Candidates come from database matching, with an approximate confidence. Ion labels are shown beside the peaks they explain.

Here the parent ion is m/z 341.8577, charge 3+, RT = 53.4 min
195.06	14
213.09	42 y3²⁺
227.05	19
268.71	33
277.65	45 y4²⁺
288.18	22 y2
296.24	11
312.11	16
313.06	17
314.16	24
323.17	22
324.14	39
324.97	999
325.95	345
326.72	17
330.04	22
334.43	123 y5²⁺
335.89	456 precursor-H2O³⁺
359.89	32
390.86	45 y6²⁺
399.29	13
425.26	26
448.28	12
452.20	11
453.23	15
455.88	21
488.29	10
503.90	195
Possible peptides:
1. QDLLEHIR (prob. 99%)
Mods: none
Elemental formula: C44H74N14O14
Calculated monoisotopic mass: 1022.5509 Da
Backbone bonds with an ion: 5 of 7
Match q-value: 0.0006
Protein: ATP synthase subunit alpha (atpA, A0A7W0BYE1)
Location: 469-476
Taxon: Thermaerobacillus caldiproteolyticus
Measured neutral mass: 1022.551 Da

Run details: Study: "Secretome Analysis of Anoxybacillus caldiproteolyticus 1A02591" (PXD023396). The sample was sourced from Thermaerobacillus caldiproteolyticus. Culture supernatant after 12 h at 55°C in casein medium; proteins precipitated with TCA/acetone, denatured in guanidine-HCl, reduced, alkylated, trypsin digested, ZipTip C18 desalted; LC-MS/MS on LTQ Orbitrap Elite. Sample details: strain: 1A02591; material: culture supernatant (secretome); medium: casein medium (0.3% casein, 0.2% yeast extract, artificial seawater, pH 7.5); time: 12 h growth at 55°C; extract: TCA/acetone precipitated proteins, trypsin digest; genome: JAEILW000000000. enzyme=trypsin. Instrument used: LTQ Orbitrap Elite. Fragmentation used: CID. Expect fragment mass errors of up to 0.5 m/z.